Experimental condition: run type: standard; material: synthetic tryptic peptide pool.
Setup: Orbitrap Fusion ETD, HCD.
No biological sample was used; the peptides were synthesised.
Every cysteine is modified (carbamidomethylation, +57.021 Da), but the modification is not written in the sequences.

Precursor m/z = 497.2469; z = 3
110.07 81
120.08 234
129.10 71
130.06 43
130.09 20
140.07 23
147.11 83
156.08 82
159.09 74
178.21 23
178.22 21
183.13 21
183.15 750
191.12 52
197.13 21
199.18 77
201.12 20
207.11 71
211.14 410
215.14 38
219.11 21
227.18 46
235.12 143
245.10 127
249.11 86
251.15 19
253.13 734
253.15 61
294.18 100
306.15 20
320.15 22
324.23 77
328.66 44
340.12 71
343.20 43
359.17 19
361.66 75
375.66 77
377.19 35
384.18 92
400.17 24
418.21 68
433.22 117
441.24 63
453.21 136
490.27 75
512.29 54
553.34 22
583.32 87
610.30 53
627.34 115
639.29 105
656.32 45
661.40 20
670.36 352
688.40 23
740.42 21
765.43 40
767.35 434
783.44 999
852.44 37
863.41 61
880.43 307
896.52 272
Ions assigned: 156.08 is y1 | 253.13 is y2 | 400.17 is y3 | 249.11 is y4 2+ | 610.30 is y5 | 340.12 is b3 | 453.21 is b4 | 639.29 is b5 | 320.15 is b5 2+ | 767.35 is b6 | 384.18 is b6 2+ | 880.43 is b7 | 235.12 is y2-H2O | 433.22 is y4-CH4SO | 375.66 is b6-NH3 2+ | 863.41 is b7-NH3 | 852.44 is a7 | 324.23 is int LLP | 110.07 is H immonium | 159.09 is W immonium
Peptide candidates:
1. DSHLWQLLPM[Oxidation]PH 0.99
Chemical formula: C68H100N18O18S
Error: +0.3 ppm
Intensity explained: 37%
Cleavages seen: 9 of 11
Neutral mass: 1488.719 Da
Order taken from the database: D1-H3